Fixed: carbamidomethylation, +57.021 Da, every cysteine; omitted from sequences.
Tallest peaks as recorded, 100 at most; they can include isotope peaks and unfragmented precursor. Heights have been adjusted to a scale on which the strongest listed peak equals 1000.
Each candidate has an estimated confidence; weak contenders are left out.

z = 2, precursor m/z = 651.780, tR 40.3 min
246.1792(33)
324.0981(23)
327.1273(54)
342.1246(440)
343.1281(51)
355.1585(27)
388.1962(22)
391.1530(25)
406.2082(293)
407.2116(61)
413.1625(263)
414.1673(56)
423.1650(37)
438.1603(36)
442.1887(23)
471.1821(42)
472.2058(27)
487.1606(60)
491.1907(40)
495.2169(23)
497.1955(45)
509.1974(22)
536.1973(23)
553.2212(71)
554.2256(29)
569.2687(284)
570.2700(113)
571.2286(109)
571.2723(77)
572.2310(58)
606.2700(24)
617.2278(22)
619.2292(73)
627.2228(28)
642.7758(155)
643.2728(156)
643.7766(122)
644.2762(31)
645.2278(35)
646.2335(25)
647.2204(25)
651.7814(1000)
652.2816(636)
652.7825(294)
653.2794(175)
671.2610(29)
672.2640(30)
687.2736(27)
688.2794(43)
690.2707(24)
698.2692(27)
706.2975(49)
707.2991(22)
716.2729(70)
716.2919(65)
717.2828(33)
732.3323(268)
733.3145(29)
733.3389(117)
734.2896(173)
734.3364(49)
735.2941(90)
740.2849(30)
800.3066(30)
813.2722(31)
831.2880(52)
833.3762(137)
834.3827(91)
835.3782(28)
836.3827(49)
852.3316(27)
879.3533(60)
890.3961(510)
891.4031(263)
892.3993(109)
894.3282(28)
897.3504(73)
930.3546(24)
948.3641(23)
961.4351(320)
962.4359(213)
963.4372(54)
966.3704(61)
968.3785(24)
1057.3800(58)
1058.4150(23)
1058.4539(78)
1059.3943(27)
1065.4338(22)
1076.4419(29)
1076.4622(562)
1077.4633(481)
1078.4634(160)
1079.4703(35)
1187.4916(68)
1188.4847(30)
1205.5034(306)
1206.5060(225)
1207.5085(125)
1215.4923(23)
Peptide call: PEDAGTYYCVK 99%
Modifications: only the fixed ones | Formula: C57H83N13O20S | Monoisotopic mass: 1301.5598 Da | Intensity explained: 87% | Cleavages seen: 9 of 10 | Measured neutral mass: 1301.545 Da | Residues the ladder does not order: V10-K11
What each peak is:
246.1792 → y(2)
406.2082 → y(3)
569.2687 → y(4)
732.3323 → y(5)
833.3762 → y(6)
890.3961 → y(7)
961.4351 → y(8)
1076.4622 → y(9)
1205.5034 → y(10)
342.1246 → b(3)
413.1625 → b(4)
571.2286 → b(6)
734.2896 → b(7)
897.3504 → b(8)
1057.3800 → b(9)
388.1962 → y(3)-H2O
1058.4539 → y(9)-H2O
1187.4916 → y(10)-H2O
553.2212 → b(6)-H2O
716.2729 → b(7)-H2O
706.2975 → a(7)
642.7758 → p-H2O²⁺
643.2728 → p-NH3²⁺
651.7814 → p²⁺
324.0981 → internal-YC
327.1273 → internal-YY
423.1650 → internal-YCV
487.1606 → internal-YYC
343.1281 → b(3)+i
407.2116 → y(3)+i
414.1673 → b(4)+i
554.2256 → b(6)-H2O+i
570.2700 → y(4)+i
571.2723 → y(4)+2i
572.2310 → b(6)+i
643.7766 → p-NH3²⁺+i
644.2762 → p-NH3²⁺+2i
652.2816 → p²⁺+i
652.7825 → p²⁺+2i
653.2794 → p²⁺+3i
707.2991 → a(7)+i
717.2828 → b(7)-H2O+i
733.3389 → y(5)+i
734.3364 → y(5)+2i
735.2941 → b(7)+i
834.3827 → y(6)+i
891.4031 → y(7)+i
892.3993 → y(7)+2i
962.4359 → y(8)+i
963.4372 → y(8)+2i
1077.4633 → y(9)+i
1078.4634 → y(9)+2i
1079.4703 → y(9)+3i
1188.4847 → y(10)-H2O+i
1206.5060 → y(10)+i
1207.5085 → y(10)+2i

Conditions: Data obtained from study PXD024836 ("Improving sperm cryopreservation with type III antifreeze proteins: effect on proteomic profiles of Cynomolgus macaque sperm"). Conditions of this sample: organism: Macaca fascicularis; material: sperm. Cleavage enzyme: trypsin. Instrument for these spectra: timsTOF Pro.